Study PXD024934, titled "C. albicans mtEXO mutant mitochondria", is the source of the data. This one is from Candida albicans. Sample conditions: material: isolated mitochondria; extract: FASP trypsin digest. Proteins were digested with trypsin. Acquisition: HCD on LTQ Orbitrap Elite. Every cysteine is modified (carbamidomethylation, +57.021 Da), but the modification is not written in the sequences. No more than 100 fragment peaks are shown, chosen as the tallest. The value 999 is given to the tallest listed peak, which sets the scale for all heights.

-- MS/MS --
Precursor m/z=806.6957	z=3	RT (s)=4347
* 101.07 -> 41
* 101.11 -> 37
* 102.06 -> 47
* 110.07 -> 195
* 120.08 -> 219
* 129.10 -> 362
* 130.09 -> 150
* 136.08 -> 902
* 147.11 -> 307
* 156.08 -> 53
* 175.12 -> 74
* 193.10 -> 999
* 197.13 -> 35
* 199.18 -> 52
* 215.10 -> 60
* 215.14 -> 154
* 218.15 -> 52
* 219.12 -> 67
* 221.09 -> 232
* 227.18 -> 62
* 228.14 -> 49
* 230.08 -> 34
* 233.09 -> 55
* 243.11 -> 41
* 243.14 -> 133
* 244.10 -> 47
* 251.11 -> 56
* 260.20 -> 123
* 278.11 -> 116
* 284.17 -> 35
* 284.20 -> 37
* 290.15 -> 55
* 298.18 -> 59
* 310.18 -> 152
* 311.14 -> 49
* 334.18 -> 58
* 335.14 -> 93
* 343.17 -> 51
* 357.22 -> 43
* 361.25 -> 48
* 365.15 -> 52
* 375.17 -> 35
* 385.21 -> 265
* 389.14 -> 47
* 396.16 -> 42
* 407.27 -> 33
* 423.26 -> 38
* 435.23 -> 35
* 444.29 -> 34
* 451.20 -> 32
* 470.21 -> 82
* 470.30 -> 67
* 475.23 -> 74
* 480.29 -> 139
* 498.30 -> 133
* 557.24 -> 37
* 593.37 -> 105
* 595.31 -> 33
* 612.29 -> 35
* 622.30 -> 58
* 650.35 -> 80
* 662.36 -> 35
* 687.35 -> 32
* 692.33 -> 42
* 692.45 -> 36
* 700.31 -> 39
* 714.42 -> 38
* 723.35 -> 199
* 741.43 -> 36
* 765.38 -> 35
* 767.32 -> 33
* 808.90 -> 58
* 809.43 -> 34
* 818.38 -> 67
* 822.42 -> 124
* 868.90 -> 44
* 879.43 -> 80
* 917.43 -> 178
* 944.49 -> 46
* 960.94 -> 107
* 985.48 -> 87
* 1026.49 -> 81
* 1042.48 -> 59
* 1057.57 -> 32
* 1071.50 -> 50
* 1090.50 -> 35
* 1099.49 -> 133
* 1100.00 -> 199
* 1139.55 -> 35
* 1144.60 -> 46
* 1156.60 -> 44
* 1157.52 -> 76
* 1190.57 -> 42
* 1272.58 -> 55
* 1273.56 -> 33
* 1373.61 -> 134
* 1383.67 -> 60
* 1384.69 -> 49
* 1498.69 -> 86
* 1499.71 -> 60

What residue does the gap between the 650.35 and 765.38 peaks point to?
That is a gap of 115.03, so it matches aspartate (D) (residue mass 115.03).

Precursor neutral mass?
The calculation (m/z − 1.00728) × 3 returns 2417.065 Da.

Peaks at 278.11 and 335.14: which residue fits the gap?
The interval measures 57.03 and matches glycine (G), residue mass 57.02.

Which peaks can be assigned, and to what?
147.11: y1 +K, 260.20: y2 +I, 407.27: y3 +F, 650.35: y5 +EN, 765.38: y6 +D, 879.43: y7 +N, 1026.49: y8 +F, 1383.67: y11 +NDK, 692.33: y11²⁺, 1498.69: y12 +N(deam), 818.38: y13²⁺ +H, 868.90: y14²⁺ +T, 917.43: y15²⁺ +P, 960.94: y16²⁺ +S, 1042.48: y17²⁺ +Y, 1099.49: y19²⁺ +GG, 221.09: b2 +GY, 278.11: b3 +G, 335.14: b4 +G, 129.10: y1-H2O, 130.09: y1-NH3, 1090.50: y19-H2O²⁺, 193.10: a2, 230.08: N(deam)N internal, 233.09: YS-H2O internal, 244.10: EN internal, 251.11: YS internal, 365.15: GGYS internal, 101.11: imm. K, 102.06: imm. E, 110.07: imm. H, 120.08: imm. F, 136.08: imm. Y, 1100.00: y19²⁺+i

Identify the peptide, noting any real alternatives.
* GYGGYSPTHN(deam)NDKFNDENFIK [98%]

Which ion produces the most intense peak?
m/z 193.10, ion a2, the first 2 residues (GY), charge 1+, minus CO.